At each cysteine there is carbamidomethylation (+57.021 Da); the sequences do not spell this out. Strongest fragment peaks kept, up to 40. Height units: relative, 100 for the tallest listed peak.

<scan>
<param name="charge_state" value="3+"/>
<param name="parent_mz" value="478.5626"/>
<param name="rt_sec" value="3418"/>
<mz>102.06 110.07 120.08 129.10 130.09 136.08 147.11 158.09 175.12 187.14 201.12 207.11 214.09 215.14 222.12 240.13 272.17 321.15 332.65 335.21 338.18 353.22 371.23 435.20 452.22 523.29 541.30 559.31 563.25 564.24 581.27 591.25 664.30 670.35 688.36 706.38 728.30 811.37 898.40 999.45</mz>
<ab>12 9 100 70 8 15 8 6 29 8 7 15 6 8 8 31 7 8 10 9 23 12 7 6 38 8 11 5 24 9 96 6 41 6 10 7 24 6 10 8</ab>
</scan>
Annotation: y1 = 175.12 | y2 = 338.18 | y3 = 452.22 | y4 = 581.27 | y5 = 728.30 | b3 = 371.23 | b5 = 559.31 | b6 = 706.38 | y1-NH3 = 158.09 | y2-NH3 = 321.15 | y3-NH3 = 435.20 | y4-H2O = 563.25 | y4-NH3 = 564.24 | y5-CH4SO = 664.30 | y6-CH4SO = 811.37 | y7-CH4SO = 898.40 | y8-CH4SO = 999.45 | b2-H2O = 240.13 | b3-H2O = 353.22 | b5-H2O = 541.30 | b6-H2O = 688.36 | a1 = 102.06 | int. IT-CO = 187.14 | int. IT = 215.14 | immonium F = 120.08 | immonium Y = 136.08
Best match: EKITSFM(ox)ENYR
Reliability: 99%
PTMs: oxidation on M7; Precursor mass error: +0.2 ppm; Bonds covered: 7 of 10; Order not shown by the fragments: E1-I3, T4-S5

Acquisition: Digestion was done with trypsin. Instrument = Q Exactive Plus.